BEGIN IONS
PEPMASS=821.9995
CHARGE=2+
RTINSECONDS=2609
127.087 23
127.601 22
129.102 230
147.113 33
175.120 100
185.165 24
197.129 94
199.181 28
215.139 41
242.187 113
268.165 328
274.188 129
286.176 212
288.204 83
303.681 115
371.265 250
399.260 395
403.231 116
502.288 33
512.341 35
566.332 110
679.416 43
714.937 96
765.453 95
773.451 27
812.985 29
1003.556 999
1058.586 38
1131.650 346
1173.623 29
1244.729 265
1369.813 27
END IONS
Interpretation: ITAIIKPFKLDEVR - 99%
Modifications: none
Formula: C77H131N19O20
Monoisotopic mass: 1641.9818 Da
Precursor mass error: +1.6 ppm
Precursor neutral mass: 1641.984 Da
Stretches of unproven order: P7-D11
Interpreted peaks:
| m/z | ion |
|---|---|
| 175.12 | y1 |
| 197.13 | b2-18 |
| 215.14 | b2 |
| 242.19 | internal-IK |
| 268.17 | b3-18 |
| 274.19 | y2 |
| 286.18 | b3 |
| 371.27 | a4 |
| 399.26 | b4 |
| 403.23 | y3 |
| 502.29 | y8^2 |
| 512.34 | b5 |
| 566.33 | y9^2 |
| 679.42 | y11^2 |
| 714.94 | y12^2 |
| 765.45 | y13^2 |
| 812.99 | precursor-18^2 |
| 1003.56 | y8 |
| 1131.65 | y9 |
| 1244.73 | y10 |
| 1369.81 | b12 |

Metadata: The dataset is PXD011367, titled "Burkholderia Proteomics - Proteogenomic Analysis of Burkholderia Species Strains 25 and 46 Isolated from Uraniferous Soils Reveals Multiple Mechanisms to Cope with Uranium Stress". Sample origin: Burkholderia sp. H5.7(2011). Recorded for this sample: strain: SRS-46; genome: SAMN08567954; material: cells; treatment: untreated (no uranium); dose: 0 µM uranium; time: 1 day; medium: 4 M medium with 0.04% yeast extract. The proteins had been digested by trypsin. What were the spectra measured on? Q Exactive.